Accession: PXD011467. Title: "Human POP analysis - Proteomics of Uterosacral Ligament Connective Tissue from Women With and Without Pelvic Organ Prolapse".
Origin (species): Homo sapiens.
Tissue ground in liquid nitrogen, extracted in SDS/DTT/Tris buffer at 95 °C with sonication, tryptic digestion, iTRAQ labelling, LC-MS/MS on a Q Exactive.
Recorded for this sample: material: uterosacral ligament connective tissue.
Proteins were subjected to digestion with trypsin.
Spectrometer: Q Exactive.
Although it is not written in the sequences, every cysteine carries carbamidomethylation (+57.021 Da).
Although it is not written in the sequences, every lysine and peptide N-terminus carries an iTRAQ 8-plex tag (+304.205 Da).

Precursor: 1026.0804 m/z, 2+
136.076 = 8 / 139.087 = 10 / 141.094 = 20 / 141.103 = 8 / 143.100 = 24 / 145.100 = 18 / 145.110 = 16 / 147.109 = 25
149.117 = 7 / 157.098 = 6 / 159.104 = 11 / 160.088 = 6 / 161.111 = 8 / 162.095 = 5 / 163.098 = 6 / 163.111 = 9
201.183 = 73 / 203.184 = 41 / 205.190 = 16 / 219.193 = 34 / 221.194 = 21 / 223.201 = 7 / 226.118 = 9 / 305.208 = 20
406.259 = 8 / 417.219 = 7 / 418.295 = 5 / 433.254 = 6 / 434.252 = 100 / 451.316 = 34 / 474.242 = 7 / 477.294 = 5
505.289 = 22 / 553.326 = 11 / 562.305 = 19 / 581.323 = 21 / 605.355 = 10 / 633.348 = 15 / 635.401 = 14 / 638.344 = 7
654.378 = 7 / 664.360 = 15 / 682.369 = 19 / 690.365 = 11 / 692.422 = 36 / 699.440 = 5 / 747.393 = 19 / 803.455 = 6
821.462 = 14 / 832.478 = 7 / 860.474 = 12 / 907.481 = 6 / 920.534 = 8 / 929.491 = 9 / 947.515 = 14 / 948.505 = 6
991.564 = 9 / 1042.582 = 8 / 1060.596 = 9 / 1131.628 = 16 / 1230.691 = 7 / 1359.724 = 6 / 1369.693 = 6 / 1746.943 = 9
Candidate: EAGAGGLSIAVEGPSK (confidence 0.99)
PTMs: only the fixed ones; Elemental formula: C75[13C]14H151N23[15N]2O29; Error: -2.8 ppm; Matched intensity: 45%; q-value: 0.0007
Labelled peaks: 305.208 = whole tag; 406.259 = a1; 434.252 = b1; 451.316 = y1; 477.294 = a2; 505.289 = b2; 562.305 = b3; 605.355 = a4; 633.348 = b4; 635.401 = y3; 690.365 = b5; 692.422 = y4; 747.393 = b6; 803.455 = y5-H2O; 821.462 = y5; 832.478 = a7; 860.474 = b7; 920.534 = y6; 929.491 = b8-H2O; 947.515 = b8; 991.564 = y7; 1042.582 = b9-H2O; 1060.596 = b9; 1131.628 = b10; 1230.691 = b11; 1359.724 = b12